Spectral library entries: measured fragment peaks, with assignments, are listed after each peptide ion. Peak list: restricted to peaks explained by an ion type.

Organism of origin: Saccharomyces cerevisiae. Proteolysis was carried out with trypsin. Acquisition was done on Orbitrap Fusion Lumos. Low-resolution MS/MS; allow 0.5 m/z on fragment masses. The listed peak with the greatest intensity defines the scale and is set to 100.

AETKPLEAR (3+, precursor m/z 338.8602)
321.05: 100 (b6++)
245.06: 85 (y4++)
585.28: 72 (y5+)
183.12: 27 (b2-H2O+)
586.23: 22 (y5+ isotope)
175.02: 19 (y1+)
ID confidence: very strong